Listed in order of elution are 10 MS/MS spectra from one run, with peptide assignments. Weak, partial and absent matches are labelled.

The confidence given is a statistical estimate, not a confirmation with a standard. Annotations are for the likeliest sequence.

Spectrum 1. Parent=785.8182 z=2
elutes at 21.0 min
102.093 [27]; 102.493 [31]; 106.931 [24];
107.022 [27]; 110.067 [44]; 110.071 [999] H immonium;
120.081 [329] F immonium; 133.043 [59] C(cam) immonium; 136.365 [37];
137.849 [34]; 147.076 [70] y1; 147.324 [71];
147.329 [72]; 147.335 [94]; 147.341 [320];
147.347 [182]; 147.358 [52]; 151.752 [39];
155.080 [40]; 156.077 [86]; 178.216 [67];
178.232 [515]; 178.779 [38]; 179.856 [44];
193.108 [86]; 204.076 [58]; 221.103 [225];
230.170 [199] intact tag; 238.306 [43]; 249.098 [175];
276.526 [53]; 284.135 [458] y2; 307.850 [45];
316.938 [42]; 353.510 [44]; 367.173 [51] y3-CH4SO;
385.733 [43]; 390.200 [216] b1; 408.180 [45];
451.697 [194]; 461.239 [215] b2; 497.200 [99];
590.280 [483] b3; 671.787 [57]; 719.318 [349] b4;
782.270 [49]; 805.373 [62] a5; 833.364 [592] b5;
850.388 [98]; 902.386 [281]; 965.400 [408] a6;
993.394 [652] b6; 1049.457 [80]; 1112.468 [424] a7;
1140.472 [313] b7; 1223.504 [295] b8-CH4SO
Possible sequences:
1. [TMT6plex]-C[Carbamidomethyl]AEENC[Carbamidomethyl]FM[Oxidation]HQ | near certain
Elemental formula: C60[13C]4H96N17[15N]O22S3 | Error: +0.3 ppm | Observed mass: 1569.622 Da | Order not shown by the fragments: none

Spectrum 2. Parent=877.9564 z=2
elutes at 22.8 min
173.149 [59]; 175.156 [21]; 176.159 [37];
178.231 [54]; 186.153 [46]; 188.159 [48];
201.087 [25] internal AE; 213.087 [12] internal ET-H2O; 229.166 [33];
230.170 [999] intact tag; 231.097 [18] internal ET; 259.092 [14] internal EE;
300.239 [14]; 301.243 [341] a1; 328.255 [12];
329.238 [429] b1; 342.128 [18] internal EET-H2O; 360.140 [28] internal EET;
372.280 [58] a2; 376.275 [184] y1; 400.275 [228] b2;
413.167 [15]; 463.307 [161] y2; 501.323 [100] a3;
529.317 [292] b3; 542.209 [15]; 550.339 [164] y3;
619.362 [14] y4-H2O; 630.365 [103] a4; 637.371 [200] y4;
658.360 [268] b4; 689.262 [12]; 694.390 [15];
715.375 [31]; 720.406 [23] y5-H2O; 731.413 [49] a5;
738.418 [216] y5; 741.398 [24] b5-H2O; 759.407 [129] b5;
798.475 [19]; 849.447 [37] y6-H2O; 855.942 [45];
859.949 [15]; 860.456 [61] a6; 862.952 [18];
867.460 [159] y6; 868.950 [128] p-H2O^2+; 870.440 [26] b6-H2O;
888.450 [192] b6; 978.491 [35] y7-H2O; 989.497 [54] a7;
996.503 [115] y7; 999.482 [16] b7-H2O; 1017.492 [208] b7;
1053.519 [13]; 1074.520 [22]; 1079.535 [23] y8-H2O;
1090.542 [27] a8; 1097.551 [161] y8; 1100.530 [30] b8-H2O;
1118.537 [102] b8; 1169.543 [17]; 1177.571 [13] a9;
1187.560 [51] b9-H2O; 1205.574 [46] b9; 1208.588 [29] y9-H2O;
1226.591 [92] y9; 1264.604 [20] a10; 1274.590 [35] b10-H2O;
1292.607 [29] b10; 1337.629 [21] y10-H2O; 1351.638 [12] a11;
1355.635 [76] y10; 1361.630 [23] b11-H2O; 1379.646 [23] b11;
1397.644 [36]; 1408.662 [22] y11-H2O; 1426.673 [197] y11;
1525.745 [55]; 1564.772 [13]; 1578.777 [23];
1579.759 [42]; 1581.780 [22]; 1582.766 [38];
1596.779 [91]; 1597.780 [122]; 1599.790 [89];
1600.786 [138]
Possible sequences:
1. [TMT6plex]-VAEETEETSSSK[TMT6plex] | near certain
Elemental formula: C67[13C]8H125N15[15N]2O30 | Error: -0.3 ppm | Observed mass: 1753.898 Da | Order not shown by the fragments: none

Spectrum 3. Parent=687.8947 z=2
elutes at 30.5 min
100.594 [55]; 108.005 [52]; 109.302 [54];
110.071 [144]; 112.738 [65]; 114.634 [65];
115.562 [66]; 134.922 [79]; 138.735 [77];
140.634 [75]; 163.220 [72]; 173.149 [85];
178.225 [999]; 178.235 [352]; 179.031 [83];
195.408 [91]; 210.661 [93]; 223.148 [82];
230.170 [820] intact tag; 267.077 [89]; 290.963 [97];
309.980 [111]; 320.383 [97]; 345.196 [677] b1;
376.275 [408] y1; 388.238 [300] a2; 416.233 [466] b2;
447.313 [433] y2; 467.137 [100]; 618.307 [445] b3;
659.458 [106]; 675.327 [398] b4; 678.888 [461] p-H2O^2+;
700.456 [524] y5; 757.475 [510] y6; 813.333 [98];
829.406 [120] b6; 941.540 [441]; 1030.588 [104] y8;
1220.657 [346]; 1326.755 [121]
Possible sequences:
1. [TMT6plex]-DAW[Oxidation]GPGVAK[TMT6plex] | very likely
Elemental formula: C57[13C]8H101N13[15N]2O17 | Error: +2.9 ppm | Observed mass: 1373.775 Da | Order not shown by the fragments: P5-G6

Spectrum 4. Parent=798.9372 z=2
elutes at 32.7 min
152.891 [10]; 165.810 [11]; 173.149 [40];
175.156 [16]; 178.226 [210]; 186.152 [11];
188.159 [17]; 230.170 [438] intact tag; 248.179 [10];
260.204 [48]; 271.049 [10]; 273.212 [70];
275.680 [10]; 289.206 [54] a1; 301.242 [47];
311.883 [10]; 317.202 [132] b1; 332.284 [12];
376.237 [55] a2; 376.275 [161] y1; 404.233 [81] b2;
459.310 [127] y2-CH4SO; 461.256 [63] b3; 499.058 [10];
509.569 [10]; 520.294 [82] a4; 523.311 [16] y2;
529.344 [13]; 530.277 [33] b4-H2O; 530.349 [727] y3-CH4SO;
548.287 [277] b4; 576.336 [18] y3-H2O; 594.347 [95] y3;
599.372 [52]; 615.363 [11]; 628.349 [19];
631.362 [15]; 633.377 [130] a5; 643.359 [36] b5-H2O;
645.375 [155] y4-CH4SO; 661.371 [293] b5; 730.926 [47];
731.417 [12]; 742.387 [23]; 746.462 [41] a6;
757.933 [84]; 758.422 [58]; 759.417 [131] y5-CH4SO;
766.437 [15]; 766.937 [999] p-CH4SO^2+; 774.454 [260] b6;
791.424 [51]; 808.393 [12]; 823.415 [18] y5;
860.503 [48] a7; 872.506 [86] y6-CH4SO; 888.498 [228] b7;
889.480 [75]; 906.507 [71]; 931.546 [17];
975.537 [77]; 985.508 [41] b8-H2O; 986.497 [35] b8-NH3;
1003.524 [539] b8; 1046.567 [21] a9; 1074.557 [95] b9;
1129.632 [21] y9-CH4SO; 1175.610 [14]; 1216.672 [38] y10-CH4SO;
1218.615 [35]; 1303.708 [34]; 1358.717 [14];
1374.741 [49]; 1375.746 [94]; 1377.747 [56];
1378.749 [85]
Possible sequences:
1. [TMT6plex]-SSGSLLNN[Deamidated]AM[Oxidation]K[TMT6plex] | very likely
Elemental formula: C61[13C]8H119N15[15N]2O23S | Error: +0.2 ppm | Observed mass: 1595.860 Da | Order not shown by the fragments: none

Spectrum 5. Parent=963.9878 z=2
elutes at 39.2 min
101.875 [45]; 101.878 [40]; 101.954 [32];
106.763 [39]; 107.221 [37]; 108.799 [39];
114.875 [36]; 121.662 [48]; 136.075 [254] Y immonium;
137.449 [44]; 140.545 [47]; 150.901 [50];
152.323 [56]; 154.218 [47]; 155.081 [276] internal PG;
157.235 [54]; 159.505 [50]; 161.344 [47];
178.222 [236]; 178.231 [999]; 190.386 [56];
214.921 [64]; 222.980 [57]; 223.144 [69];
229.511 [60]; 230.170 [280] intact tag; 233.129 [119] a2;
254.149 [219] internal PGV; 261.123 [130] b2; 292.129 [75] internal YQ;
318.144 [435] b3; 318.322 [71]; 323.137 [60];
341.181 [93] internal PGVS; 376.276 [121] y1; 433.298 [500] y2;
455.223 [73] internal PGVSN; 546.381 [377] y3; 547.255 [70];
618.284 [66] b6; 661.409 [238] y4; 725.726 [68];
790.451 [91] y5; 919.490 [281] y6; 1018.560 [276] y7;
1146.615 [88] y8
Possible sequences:
1. YPGVSNYQVEEDIGK[TMT6plex] | near certain
Elemental formula: C83[13C]4H132N19[15N]O29 | Error: +1.9 ppm | Observed mass: 1925.961 Da | Order not shown by the fragments: Y1-P2, V4-N6

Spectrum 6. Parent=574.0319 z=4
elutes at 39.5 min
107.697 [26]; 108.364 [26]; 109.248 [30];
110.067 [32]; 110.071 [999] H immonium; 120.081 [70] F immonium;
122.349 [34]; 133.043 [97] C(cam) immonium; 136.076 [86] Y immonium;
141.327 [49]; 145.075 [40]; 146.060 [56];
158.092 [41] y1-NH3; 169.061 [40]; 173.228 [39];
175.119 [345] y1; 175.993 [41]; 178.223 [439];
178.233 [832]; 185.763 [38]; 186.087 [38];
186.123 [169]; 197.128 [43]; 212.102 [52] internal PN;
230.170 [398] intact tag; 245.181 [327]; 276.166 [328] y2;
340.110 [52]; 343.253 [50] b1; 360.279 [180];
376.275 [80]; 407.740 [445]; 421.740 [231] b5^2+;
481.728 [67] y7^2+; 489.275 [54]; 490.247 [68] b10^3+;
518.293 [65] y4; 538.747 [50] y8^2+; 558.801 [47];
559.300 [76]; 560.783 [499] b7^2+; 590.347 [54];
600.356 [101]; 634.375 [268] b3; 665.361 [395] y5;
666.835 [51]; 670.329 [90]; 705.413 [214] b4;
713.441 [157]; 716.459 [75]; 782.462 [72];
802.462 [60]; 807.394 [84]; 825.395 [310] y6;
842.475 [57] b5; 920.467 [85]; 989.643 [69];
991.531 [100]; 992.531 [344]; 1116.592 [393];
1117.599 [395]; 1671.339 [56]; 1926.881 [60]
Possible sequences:
1. [TMT6plex]-IW[Trp->Kynurenin]TAHYDPNHC[Carbamidomethyl]FIETR | very likely
Elemental formula: C100[13C]4H150N27[15N]O29S | Error: +1.6 ppm | Observed mass: 2292.098 Da | Order not shown by the fragments: W2-T3, Y6-D7, I13-E14

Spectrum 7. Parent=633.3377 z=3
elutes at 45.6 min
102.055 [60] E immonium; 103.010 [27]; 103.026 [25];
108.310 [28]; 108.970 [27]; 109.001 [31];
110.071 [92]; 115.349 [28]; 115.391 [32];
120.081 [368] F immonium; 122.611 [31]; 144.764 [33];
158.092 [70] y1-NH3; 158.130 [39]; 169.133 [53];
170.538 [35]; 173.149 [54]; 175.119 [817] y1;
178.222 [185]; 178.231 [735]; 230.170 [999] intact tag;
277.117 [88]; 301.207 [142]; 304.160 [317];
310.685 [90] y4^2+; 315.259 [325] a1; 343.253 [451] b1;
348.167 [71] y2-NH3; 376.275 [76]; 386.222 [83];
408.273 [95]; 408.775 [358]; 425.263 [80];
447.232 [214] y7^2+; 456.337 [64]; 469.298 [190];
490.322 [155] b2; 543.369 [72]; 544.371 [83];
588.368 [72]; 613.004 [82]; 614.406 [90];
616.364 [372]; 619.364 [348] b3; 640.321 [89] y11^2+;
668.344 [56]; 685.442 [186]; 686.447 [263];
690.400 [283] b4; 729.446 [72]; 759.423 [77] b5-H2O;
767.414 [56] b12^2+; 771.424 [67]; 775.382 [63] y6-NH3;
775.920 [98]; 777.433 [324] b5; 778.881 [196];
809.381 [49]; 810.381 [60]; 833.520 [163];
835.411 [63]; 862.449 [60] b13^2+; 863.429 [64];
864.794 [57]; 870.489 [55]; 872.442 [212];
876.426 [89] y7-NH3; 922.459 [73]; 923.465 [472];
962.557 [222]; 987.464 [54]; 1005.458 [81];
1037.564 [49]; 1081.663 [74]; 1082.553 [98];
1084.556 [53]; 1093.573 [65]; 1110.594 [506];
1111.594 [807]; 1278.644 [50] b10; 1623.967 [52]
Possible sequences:
1. [TMT6plex]-LFEASVETGDRVW[Trp->Kynurenin]R | very likely
Elemental formula: C81[13C]4H133N22[15N]O26 | Error: +0.8 ppm | Observed mass: 1896.991 Da | Order not shown by the fragments: V6-E7, T8-D10, R11-V12

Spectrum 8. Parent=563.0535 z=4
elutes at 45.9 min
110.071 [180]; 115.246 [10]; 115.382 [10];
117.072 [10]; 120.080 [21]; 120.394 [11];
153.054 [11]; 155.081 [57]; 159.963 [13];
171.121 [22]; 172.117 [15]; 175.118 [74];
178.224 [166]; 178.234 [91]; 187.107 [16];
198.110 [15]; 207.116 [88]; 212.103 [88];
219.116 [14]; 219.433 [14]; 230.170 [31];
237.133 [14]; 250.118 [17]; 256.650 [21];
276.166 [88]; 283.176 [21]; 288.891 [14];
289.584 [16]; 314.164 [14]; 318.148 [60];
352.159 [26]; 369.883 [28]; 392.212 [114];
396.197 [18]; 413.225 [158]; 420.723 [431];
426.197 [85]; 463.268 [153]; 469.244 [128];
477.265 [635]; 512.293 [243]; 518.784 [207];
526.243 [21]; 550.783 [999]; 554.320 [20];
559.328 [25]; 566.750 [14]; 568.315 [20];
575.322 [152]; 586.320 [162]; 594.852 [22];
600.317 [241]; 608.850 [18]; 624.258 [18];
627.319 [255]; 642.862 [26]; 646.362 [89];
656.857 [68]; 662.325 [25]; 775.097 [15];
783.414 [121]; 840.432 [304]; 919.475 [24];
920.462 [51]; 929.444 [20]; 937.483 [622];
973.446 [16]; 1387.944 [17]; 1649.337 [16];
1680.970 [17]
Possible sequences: no peptide assigned
Observed mass: 2248.185 Da

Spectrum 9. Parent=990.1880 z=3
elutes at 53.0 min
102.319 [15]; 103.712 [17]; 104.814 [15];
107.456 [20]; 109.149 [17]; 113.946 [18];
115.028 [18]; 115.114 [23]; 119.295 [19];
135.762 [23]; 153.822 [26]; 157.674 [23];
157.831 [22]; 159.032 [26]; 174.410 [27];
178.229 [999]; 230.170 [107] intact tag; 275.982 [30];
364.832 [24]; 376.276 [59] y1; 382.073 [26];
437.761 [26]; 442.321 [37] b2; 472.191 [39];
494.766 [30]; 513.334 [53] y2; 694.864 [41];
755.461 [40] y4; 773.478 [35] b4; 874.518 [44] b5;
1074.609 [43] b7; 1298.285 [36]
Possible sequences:
1. [TMT6plex]-LVLW[Dioxidation]TAEEQGGVGASQYYELHK[TMT6plex] | toss-up
Observed mass: 2967.542 Da

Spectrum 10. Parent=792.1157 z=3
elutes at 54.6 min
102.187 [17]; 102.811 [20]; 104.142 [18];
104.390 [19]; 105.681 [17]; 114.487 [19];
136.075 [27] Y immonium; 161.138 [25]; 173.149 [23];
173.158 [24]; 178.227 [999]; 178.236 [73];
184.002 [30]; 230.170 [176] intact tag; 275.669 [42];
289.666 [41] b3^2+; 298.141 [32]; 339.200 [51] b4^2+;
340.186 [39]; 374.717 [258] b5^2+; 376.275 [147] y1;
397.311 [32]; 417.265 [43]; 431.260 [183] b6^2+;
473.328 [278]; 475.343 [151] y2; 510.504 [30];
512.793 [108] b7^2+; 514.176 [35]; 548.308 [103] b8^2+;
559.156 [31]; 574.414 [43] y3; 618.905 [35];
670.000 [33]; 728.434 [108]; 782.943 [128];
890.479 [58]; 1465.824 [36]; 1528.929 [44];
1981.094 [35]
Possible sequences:
1. [TMT6plex]-NPHVALYALEVM[Oxidation]ESVVK[TMT6plex] with an M+1 precursor | near certain
Elemental formula: C102[13C]8H179N23[15N]2O30S | Observed mass: 2373.325 Da (M+1 peak) | Order not shown by the fragments: N1-H3, L9-S14

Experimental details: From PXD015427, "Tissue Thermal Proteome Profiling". organism=Rattus norvegicus. Thermal proteome profiling is applied to tissues from animals dosed with the histone deacetylase inhibitor panobinostat, and to whole blood, to map proteome-wide thermal stability and organ-specific target and off-target engagement. Samples heated across a temperature range are multiplexed with TMT10 labels, so each run holds several temperature points. Protease for the digest: trypsin. The instrument in this experiment was Q Exactive; ions were fragmented by HCD.